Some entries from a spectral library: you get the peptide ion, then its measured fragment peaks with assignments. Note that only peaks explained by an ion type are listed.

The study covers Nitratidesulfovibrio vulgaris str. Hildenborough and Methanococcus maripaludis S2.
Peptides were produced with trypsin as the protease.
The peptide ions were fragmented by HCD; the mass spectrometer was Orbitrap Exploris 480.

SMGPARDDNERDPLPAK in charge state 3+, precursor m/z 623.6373
129.1027 27 y1-H2O
130.0869 16 y1-NH3
147.1133 27 y1
169.0977 5 int PA
191.0853 9 a2
218.1515 6 y2
219.0810 3 b2
297.1937 3 y3-H2O
315.2040 41 y3
520.2852 5 y9^2+
525.3419 21 y5
550.9471 4 y15^3+
577.7966 4 y10^2+
606.2707 8 b11-H2O^2+
672.7863 78 b12^2+
715.3220 4 b7
721.3170 11 b13^2+
777.8553 100 b14^2+
797.4072 3 y14^2+
817.4060 7 y15-NH3^2+
825.9164 17 y15^2+
830.3536 10 b8
861.9019 48 b16^2+
Match confidence: near certain, 99%

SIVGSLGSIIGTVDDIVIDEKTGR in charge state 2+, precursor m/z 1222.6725
173.1288 15 a2
201.1238 18 b2
232.1411 8 y2
300.1934 7 b3
333.1890 16 y3
339.2032 8 b4-H2O
357.2144 9 b4
426.2356 22 b5-H2O
444.2469 15 b5
461.2849 16 y4
529.3369 8 a6
539.3199 23 b6-H2O
557.3316 9 b6
590.3272 49 y5
596.3427 24 b7-H2O
614.3531 13 b7
683.3746 38 b8-H2O
701.3838 17 b8
705.3548 33 y6
786.4732 6 a9
796.4579 39 b9-H2O
814.4704 12 b9
818.4389 27 y7
909.5444 14 b10-H2O
917.5080 26 y8
927.5533 11 b10
944.5075 12 y18^2+
1001.0507 7 y19^2+
1001.5504 11 y19^2+ 13C
1030.5918 23 y9
1073.0852 14 y21^2+
1145.6180 27 y10
1213.6626 17 prec-H2O^2+
1214.1656 32 prec-NH3^2+
1260.6469 35 y11
1359.7144 22 y12
1460.7667 23 y13
1499.7704 6 y14-H2O
1517.7852 100 y14
1630.8730 62 y15
1743.9565 11 y16
1830.9834 7 y17
1888.0100 16 y18
Match confidence: near certain, 99%

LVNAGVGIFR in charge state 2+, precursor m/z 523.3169
120.0813 26 immonium F
158.0930 5 y1-NH3
175.1198 5 y1
185.1657 52 a2
186.0882 6 int NA
213.1608 18 b2
214.1201 3 int VN
243.1102 4 int NAG
285.1572 1 int VNA
305.1613 3 y2-NH3
322.1888 4 y2
327.2042 10 b3
342.1807 2 int VNAG
370.2475 1 a4
398.2415 1 b4
408.7243 1 y8-NH3^2+
435.2736 2 y3
475.2683 1 y4-NH3
492.2950 23 y4
591.3641 8 y5
631.3596 2 y6-NH3
648.3859 42 y6
719.4236 25 y7
816.4397 10 y8-NH3
833.4672 100 y8
915.5058 3 y9-NH3
932.5378 8 y9
Match confidence: near certain, 99%

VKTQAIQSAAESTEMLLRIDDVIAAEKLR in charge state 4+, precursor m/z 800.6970
101.0713 13 immonium Q
102.0554 15 immonium E
175.1196 14 y1
201.0881 12 int AE
228.1719 24 b2
230.1138 20 int TQ
242.1514 11 int IQ
301.1523 21 int TQA
344.2128 20 y6^2+
400.7566 16 y7^2+
416.3020 12 y3
419.7447 14 b8-H2O^2+
528.3187 14 b5
545.3436 20 y4
616.3812 51 y5
641.4020 30 b6
687.4189 100 y6
699.9094 11 y12^2+
756.4543 21 y13^2+
769.4587 14 b7
796.4431 19 prec-NH3^4+
812.9973 24 y14^2+
856.4888 11 b8
878.5186 44 y15^2+
879.0161 55 y15^2+ 13C
899.5714 15 y8
927.5277 21 b9
943.0372 44 y16^2+
993.5613 48 y17^2+
998.5699 16 b10
1037.0823 77 y18^2+
1101.6022 66 y19^2+
1128.6111 15 y20-NH3^2+
1137.1238 57 y20^2+
1151.1057 40 b21^2+
1172.6368 19 y21^2+
1200.6339 33 b22^2+
1216.1533 36 y22^2+
1216.6531 63 y22^2+ 13C
1280.1965 17 y23^2+
Match confidence: near certain, 99%

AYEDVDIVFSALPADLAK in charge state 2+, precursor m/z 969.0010
129.1023 6 y1-H2O
136.0759 11 immonium Y
147.1127 4 y1
207.1133 24 a2
211.1454 3 int LP
218.1504 4 y2
235.1082 23 b2
245.0766 4 int ED
284.1247 8 int PAD
293.1137 4 int YE
300.1563 4 int ADL
328.1878 6 int VDI
330.1292 5 int DVD
331.2358 6 y3
344.1446 4 int EDV
364.1514 9 b3
408.1417 12 int YED
443.2155 4 int DVDI
446.2632 5 y4
459.1740 12 int EDVD
468.2461 11 int PADLA
479.1772 29 b4
507.2079 3 int YEDV
550.2518 11 a5
578.2470 16 b5
596.3441 4 y6-H2O
614.3522 100 y6
675.2621 5 b6-H2O
693.2737 26 b6
727.4360 24 y7
778.3668 5 a7
788.3415 4 b7-H2O
798.4739 20 y8
806.3603 18 b7
885.5065 38 y9
905.4243 8 b8
1032.5745 80 y10
1131.6433 64 y11
1244.7247 16 y12
1359.7560 33 y13
1458.8228 4 y14
1573.8568 4 y15
Match confidence: near certain, 99%

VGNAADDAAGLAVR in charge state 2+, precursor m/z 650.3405
129.1028 58 a2
157.0977 10 b2
158.0933 7 y1-NH3
172.0724 7 int GN
175.1199 11 y1
186.0881 10 int NA
243.1096 11 int GNA
271.1413 38 b3
274.1902 4 y2
314.1458 9 int GNAA
314.1860 11 a4
342.1796 16 b4
345.2243 11 y3
385.2248 4 a5
396.1920 6 b5-NH3
413.2176 7 b5
458.3159 4 y4
511.2213 4 b6-NH3
515.3333 29 y5
586.3708 29 y6
641.3381 6 prec-H2O^2+
641.8270 5 prec-NH3^2+
657.4088 37 y7
772.4346 49 y8
887.4628 100 y9
958.4999 94 y10
1029.5359 32 y11
1143.5869 5 y12
1183.5660 5 y13-NH3
1200.6068 13 y13
Match confidence: near certain, 99%